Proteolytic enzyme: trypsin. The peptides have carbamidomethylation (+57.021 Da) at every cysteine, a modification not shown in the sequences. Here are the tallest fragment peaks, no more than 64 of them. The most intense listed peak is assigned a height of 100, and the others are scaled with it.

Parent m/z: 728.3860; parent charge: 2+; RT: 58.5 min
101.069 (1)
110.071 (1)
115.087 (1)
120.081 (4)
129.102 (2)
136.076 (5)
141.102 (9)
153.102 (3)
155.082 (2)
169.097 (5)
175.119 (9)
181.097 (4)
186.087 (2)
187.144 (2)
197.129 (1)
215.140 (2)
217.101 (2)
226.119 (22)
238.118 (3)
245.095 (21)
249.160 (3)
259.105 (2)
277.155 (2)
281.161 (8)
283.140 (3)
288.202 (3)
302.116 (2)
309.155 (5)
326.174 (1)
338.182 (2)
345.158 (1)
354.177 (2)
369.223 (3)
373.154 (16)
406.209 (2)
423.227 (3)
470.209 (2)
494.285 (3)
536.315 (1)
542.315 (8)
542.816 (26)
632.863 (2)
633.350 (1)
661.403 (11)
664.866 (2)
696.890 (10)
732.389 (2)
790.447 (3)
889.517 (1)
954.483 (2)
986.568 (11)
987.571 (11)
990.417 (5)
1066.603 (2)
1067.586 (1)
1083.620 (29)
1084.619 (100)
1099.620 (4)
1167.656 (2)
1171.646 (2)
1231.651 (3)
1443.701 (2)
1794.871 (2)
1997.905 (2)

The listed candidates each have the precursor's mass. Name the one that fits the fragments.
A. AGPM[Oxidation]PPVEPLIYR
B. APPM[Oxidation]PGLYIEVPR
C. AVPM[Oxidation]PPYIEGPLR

A, namely AGPM[Oxidation]PPVEPLIYR. How many b and y ions match? 11 for A, 3 for B and 2 for C.

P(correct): 99%
Peak assignments:
175.12	y1
338.18	y2
661.40	y5
790.45	y6
889.52	y7
986.57	y8
1083.62	y9
542.32	y9^2
226.12	b3
373.15	b4
470.21	b5
1066.60	y9-NH3
309.16	b4-CH4SO
406.21	b5-CH4SO
101.07	a2
345.16	a4
302.12	internal GPM[Oxidation]
326.17	internal PVE
423.23	internal PPVE
136.08	imm(Y)
987.57	y8 M+1